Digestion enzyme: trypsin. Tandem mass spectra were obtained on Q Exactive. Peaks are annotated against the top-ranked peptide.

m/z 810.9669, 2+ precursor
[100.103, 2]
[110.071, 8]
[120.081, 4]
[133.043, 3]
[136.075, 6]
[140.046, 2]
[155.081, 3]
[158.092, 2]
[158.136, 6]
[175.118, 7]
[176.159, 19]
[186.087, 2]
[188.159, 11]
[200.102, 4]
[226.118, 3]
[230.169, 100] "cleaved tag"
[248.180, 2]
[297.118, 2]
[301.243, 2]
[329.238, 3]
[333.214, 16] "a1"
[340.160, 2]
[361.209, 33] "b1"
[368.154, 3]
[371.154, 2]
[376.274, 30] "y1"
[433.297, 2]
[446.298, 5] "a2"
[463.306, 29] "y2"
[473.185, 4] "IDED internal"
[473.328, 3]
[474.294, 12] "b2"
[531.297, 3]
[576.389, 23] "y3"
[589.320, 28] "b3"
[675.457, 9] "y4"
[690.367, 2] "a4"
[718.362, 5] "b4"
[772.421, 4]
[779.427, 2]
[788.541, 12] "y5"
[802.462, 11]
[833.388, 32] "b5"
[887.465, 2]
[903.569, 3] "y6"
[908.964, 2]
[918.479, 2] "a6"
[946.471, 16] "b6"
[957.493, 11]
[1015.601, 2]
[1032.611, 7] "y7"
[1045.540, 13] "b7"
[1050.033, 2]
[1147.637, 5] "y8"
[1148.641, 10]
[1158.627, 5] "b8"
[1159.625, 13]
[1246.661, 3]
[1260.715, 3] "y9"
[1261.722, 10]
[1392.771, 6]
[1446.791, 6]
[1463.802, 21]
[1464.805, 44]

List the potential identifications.
(+229.16)-MIDEDLVLSK(+229.16)
Confidence in the match: 99%
Not ruled out: none

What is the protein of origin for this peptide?
Cilia- and flagella-associated protein 61 N-terminal domain-containing protein (NEMVEDRAFT_v1g245069, A7SG85), residues 1105 to 1114.

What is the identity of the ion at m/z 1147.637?
m/z 1147.637 is due to y8, that is, the last 8 residues (DEDLVLSK), charge 1+.

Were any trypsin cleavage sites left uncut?
It has none.